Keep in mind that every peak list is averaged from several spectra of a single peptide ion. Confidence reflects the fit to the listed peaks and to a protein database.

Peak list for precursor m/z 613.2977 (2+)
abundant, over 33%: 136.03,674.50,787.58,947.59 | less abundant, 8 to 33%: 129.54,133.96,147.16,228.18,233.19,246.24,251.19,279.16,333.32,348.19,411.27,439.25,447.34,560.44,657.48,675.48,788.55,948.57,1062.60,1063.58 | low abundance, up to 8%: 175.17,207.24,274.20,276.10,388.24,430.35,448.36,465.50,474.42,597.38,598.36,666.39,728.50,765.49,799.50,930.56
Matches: {"YDC[Carbamidomethyl]LNLNSVK": "99%"}
Mods: carbamidomethylation on C3 | Monoisotopic mass: 1224.5809 Da | Bonds covered: 9 of 9
Annotation: {"147.16": "y1", "228.18": "y2-H2O", "246.24": "y2", "251.19": "a2", "279.16": "b2", "333.32": "y3", "411.27": "a3", "430.35": "y4-NH3", "439.25": "b3", "447.34": "y4", "448.36": "y4 isotope", "465.50": "y8-H2O++", "474.42": "y8++", "560.44": "y5", "657.48": "y6-NH3", "666.39": "b5", "674.50": "y6", "675.48": "y6 isotope", "787.58": "y7", "788.55": "y7 isotope", "930.56": "y8-NH3", "947.59": "y8", "948.57": "y8 isotope", "1062.60": "y9", "1063.58": "y9 isotope"}

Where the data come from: Sample: Zea mays. Fragmentation type: HCD. Fragments were measured at unit resolution, so match them within 0.5 m/z.